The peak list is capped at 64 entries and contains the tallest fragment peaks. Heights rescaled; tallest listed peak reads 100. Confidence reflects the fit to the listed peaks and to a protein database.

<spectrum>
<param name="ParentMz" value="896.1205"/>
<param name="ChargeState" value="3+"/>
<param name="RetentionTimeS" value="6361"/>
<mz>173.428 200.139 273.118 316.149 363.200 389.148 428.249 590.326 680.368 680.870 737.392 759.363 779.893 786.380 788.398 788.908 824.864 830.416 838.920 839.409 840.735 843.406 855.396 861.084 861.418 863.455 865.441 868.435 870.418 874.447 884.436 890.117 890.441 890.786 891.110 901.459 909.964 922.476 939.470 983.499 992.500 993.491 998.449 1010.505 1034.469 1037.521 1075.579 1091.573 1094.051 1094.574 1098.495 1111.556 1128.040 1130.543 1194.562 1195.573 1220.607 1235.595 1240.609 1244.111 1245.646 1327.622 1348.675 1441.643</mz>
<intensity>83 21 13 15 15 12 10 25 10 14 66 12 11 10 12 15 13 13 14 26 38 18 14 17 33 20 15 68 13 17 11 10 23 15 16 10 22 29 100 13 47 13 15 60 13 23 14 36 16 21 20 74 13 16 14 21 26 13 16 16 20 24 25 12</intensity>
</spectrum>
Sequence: AKVENYKELGLNSETAAMFNITSR
How sure: 99%
Other contenders: none in contention
PTMs: none
Chemical formula: C116H188N32O39S
Theoretical neutral mass: 2685.3432 Da
Precursor mass error: -1.3 ppm
Matched intensity: 51%
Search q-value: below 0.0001
Measured neutral mass: 2685.340 Da
Order taken from the database: A1-K2, V3-E4, N5-L9, G10-N12, N20-I21, T22-R24
Peak annotations: 939.470 [y8], 1111.556 [y10], 868.435 [y7], 737.392 [y6], 1010.505 [y9], 992.500 [y9-H2O], 590.326 [y5], 1327.622 [y12], 890.441 [p-NH3(3+)], 909.964 [b17(2+)], 200.139 [b2], 874.447 [b16(2+)], 1244.111 [y22(2+)], 1240.609 [y11], 865.441 [b16-H2O(2+)], 363.200 [y3], 838.920 [b15(2+)], 1075.579 [b9], 680.870 [b12(2+) M+1], 830.416 [b15-NH3(2+)], 993.491 [y9-NH3], 1235.595 [y22-NH3(2+)], 788.398 [b14(2+)], 779.893 [b14-NH3(2+)], 680.368 [b12(2+)], 428.249 [b4], 901.459 [b17-NH3(2+)], 890.117 [p-H2O(3+)]
Apparently also in the isolation window: SLDEGAEVEFEVVNGAK (2+, m/z 896.93): 316.149 [b3], 863.455 [y8], 1091.573 [y10], 1220.607 [y11], 1348.675 [y13]

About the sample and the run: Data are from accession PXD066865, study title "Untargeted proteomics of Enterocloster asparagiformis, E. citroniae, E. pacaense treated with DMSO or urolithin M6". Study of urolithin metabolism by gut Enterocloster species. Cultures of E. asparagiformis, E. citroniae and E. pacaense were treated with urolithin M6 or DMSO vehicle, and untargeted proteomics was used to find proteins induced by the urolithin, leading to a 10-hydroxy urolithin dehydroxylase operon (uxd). The enzyme used for digestion was trypsin. Tandem mass spectra were obtained on Orbitrap Fusion.